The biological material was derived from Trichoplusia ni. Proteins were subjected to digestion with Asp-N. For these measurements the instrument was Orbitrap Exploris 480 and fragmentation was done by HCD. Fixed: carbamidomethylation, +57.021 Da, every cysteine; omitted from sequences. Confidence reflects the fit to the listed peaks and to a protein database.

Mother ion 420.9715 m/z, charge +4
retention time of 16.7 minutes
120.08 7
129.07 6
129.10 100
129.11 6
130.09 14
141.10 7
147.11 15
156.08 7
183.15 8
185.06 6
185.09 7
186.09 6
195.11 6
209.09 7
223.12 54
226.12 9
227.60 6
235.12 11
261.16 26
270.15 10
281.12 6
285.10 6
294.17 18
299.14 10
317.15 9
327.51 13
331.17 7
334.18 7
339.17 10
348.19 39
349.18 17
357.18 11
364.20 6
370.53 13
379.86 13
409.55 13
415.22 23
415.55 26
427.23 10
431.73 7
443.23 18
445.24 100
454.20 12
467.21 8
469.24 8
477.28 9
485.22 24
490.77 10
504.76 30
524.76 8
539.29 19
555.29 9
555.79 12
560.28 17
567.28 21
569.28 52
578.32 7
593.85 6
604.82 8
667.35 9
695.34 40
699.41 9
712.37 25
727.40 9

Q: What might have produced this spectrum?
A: RHCIQKGGAEVPSNK
Confidence: very strong

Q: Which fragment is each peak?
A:
* 129.10 = y(1)-H2O+
* 445.24 = y(4)+
* 223.12 = y(4)++
* 569.28 = b(10)++
* 695.34 = b(5)+
* 348.19 = y(3)+
* 504.76 = b(9)++
* 261.16 = y(2)+
* 567.28 = b(4)+
* 539.29 = a(4)+
* 294.17 = b(2)+
* 560.28 = b(10)-H2O++
* 147.11 = y(1)+
* 130.09 = y(1)-NH3+
* 379.86 = b(10)+++
* 454.20 = b(3)+
* 357.18 = internal-GAEV
* 299.14 = internal-PSN
* 339.17 = b(5)-H2O++
* 427.23 = y(4)-H2O+
* 667.35 = b(12)++
* 469.24 = b(8)++
* 431.73 = b(7)-H2O++
* 185.09 = internal-PS
* 129.07 = internal-GA
* 186.09 = internal-GGA
* 227.60 = b(3)++
* 281.12 = internal-PSN-H2O

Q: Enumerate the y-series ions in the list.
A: y1, y2, y3 and y4.